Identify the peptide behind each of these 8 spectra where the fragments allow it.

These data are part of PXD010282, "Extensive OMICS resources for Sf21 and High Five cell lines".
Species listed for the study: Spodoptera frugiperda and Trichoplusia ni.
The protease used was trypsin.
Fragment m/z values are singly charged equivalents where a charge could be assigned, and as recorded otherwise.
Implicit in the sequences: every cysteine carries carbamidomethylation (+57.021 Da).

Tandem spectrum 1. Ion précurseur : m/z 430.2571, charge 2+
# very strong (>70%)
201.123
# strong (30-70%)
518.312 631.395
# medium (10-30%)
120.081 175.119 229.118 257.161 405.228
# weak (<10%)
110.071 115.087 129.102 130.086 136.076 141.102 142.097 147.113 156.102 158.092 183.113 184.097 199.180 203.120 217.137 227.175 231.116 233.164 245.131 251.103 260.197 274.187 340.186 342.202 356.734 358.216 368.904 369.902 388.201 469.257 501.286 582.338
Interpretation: DLLLMVR 85%
Modified residues: none | Precursor error: -0.1 ppm | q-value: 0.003 | Order not shown by the fragments: D1-L2
Assignments: 175.119 -> y1 | 274.187 -> y2 | 405.228 -> y3 | 518.312 -> y4 | 631.395 -> y5 | 229.118 -> b2 | 342.202 -> b3 | 158.092 -> y1-NH3 | 257.161 -> y2-NH3 | 388.201 -> y3-NH3 | 501.286 -> y4-NH3 | 201.123 -> a2 | 199.180 -> int. LL-CO | 203.120 -> int. MV-CO | 217.137 -> int. LM-CO | 227.175 -> int. LL | 231.116 -> int. MV | 245.131 -> int. LM | 358.216 -> int. LLM

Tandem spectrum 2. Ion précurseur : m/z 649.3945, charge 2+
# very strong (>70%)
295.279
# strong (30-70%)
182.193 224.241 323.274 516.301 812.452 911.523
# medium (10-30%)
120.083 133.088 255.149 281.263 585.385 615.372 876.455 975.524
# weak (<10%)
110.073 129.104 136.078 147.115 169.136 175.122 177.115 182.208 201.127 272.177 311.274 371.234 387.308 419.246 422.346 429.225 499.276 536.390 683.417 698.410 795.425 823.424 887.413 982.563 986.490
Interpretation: unknown

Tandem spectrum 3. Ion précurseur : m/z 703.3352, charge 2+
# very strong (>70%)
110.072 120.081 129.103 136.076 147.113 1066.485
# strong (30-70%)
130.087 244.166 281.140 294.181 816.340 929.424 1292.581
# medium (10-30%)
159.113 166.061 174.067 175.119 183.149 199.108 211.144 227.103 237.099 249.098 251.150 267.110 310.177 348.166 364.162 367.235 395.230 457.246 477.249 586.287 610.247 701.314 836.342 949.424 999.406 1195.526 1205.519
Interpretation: IPEHQNDPYHR 80%
Assignments: 175.119 -> y1 | 929.424 -> y7 | 1066.485 -> y8 | 1195.526 -> y9 | 1292.581 -> y10 | 211.144 -> b2 | 477.249 -> b4 | 183.149 -> a2 | 364.162 -> int. PEH | 110.072 -> immonium H | 136.076 -> immonium Y

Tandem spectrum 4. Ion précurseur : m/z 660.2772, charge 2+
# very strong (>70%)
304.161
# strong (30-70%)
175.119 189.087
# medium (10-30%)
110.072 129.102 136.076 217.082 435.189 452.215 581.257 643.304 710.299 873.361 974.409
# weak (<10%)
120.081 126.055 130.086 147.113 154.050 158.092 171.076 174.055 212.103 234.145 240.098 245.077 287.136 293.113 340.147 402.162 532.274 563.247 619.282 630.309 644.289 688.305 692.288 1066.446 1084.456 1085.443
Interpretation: unknown

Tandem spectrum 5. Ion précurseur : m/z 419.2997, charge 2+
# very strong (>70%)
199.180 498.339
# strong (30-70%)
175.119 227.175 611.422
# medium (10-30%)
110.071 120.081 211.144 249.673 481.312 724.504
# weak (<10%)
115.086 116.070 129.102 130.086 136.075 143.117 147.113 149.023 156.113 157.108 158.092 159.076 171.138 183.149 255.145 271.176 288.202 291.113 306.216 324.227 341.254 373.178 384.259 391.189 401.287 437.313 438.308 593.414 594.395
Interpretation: unassigned

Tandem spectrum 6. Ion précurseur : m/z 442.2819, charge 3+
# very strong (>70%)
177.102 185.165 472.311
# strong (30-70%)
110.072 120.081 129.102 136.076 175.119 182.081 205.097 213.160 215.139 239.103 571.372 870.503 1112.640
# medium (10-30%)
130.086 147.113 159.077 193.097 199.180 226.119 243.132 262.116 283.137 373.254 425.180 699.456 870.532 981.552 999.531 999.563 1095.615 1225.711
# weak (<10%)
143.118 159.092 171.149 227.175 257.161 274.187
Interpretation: VLLEGNKVVVVR 70%
Assignments: 175.119 -> y1 | 274.187 -> y2 | 373.254 -> y3 | 213.160 -> b2 | 257.161 -> y2-NH3 | 185.165 -> a2

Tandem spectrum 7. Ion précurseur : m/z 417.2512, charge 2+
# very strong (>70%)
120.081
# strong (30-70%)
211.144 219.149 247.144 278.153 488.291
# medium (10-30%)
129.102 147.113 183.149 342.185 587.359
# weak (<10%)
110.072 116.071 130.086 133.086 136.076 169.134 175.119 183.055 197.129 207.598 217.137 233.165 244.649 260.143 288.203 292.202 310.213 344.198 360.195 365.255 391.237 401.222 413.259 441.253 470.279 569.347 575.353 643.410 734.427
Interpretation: VFVPIMK 95%
Modified residues: none | Precursor error: -0.3 ppm | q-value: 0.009 | Order not shown by the fragments: none
Assignments: 147.113 -> y1 | 278.153 -> y2 | 391.237 -> y3 | 488.291 -> y4 | 244.649 -> y4^2+ | 587.359 -> y5 | 734.427 -> y6 | 247.144 -> b2 | 129.102 -> y1-H2O | 130.086 -> y1-NH3 | 260.143 -> y2-H2O | 470.279 -> y4-H2O | 219.149 -> a2 | 169.134 -> int. VP-CO | 183.149 -> int. PI-CO | 197.129 -> int. VP | 211.144 -> int. PI | 310.213 -> int. VPI | 342.185 -> int. PIM | 344.198 -> int. FVP | 441.253 -> int. VPIM | 120.081 -> immonium F

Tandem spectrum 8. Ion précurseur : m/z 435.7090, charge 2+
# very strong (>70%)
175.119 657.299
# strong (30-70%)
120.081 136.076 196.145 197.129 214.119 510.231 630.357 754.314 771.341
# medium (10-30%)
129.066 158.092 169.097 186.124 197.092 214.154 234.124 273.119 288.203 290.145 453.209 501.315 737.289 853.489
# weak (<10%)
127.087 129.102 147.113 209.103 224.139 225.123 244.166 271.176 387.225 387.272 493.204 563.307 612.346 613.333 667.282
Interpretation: VNFGYDR 99%
Modified residues: none | Precursor error: +0.3 ppm | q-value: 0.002 | Order not shown by the fragments: none
Assignments: 175.119 -> y1 | 290.145 -> y2 | 453.209 -> y3 | 510.231 -> y4 | 657.299 -> y5 | 771.341 -> y6 | 214.119 -> b2 | 158.092 -> y1-NH3 | 273.119 -> y2-NH3 | 493.204 -> y4-NH3 | 754.314 -> y6-NH3 | 197.092 -> b2-NH3 | 186.124 -> a2 | 120.081 -> immonium F | 136.076 -> immonium Y